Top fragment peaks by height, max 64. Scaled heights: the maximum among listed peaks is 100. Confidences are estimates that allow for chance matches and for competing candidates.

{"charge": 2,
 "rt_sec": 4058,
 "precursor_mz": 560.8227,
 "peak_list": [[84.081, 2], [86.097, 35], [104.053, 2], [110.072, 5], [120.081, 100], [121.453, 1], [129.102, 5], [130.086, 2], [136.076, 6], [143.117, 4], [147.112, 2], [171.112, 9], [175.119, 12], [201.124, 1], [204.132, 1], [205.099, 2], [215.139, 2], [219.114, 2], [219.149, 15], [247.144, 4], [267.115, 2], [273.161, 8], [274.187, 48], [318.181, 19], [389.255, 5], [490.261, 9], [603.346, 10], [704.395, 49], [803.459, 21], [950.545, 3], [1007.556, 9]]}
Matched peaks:
120.08	imm(F)
704.40	y(6)
274.19	y(2)
86.10	imm(L/I)
803.46	y(7)
318.18	b(3)
219.15	int(FV-CO)
175.12	y(1)
603.35	y(5)
1007.56	y(9)
171.11	b(2)
490.26	y(4)
143.12	a(2)
247.14	int(FV)
205.10	int(GF)
215.14	int(TI)
201.12	int(VT)
Assignment: LGFVTITDVR
Match confidence: very strong
Mods: none; Formula: C51H85N13O15; Precursor mass error: +1.8 ppm; Explained intensity: 89%; Bonds covered: 8 of 9; Precursor neutral mass: 1119.631 Da

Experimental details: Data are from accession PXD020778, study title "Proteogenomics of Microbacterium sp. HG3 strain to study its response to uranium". Taxon: Microbacterium sp. The sample: strain: HG3. Digested with trypsin. The experiment used Q Exactive HF as its mass spectrometer.